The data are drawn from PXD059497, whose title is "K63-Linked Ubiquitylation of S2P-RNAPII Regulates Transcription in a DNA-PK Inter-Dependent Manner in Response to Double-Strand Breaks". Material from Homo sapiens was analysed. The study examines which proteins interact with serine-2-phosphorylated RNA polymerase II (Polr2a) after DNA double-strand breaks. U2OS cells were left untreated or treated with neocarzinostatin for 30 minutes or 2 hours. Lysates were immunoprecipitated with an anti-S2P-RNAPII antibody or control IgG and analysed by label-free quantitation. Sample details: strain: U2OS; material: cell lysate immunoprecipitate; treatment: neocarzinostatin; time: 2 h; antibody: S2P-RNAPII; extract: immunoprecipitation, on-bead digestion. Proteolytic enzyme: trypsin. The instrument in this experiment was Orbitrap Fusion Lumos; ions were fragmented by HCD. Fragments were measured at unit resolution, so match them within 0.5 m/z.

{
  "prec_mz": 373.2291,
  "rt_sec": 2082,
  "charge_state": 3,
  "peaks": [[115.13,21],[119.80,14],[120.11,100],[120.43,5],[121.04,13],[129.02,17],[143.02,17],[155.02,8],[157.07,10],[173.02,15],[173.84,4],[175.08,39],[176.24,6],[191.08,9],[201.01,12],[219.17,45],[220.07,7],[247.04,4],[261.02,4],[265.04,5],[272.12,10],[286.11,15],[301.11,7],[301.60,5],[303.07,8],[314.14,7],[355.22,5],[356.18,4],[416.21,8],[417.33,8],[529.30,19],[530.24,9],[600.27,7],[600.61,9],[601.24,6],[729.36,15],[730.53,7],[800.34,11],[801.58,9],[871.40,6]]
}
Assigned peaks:
120.11,Imm-F
157.07,y1-H2O
175.08,y1
201.01,y5^3+
219.17,a2
247.04,b2
265.04,y4^2+
286.11,y2-NH3 or b6-H2O^2+
303.07,y2
416.21,y3
529.30,y4
530.24,y4 isotope
600.27,y5
729.36,y6
730.53,y6 isotope
800.34,y7
871.40,y8
Candidate sequences:
- VFAAEALLKR: 99%
Modified residues: none | Elemental formula: C52H88N14O13 | Calculated mass: 1116.6655 Da | Precursor mass error: -0.1 ppm | Bond coverage: 8 of 9 | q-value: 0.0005 | Species: Homo sapiens | Residues the ladder does not order: V1-F2